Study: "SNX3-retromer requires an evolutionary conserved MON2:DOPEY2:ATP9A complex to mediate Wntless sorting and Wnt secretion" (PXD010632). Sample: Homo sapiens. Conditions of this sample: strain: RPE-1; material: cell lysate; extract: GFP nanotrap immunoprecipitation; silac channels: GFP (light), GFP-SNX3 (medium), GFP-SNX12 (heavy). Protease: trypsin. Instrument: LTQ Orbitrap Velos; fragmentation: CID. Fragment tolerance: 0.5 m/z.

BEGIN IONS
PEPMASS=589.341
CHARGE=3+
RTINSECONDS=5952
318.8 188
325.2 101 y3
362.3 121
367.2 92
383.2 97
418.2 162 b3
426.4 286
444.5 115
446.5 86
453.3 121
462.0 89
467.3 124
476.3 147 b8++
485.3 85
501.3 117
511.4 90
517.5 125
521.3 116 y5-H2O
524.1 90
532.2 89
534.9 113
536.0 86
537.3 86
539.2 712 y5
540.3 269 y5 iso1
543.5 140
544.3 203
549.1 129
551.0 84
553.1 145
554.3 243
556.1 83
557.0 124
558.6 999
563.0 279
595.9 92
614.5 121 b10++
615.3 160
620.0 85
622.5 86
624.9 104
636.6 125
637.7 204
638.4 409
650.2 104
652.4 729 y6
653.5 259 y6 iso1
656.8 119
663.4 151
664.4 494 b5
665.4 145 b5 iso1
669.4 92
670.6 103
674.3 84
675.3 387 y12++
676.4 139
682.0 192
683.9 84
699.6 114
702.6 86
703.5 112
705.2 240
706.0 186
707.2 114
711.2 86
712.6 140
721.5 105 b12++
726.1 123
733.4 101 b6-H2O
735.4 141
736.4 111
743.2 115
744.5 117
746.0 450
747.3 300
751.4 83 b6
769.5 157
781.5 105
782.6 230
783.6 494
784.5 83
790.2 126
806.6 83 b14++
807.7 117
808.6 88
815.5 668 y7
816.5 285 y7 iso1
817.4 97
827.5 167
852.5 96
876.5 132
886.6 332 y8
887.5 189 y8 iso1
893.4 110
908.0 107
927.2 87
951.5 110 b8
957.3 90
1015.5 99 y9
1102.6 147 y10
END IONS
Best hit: R(+10.01)K(+8.01)DFVSEAYLITLGK(+8.01)
P(correct): 0.50
Also possible: R(+10.01)K(+8.01)DFVSEAYLLTLGK(+8.01) (prob. 0.50)
These differ only by I and L, which have the same mass.
Precursor neutral mass: 1765.001 Da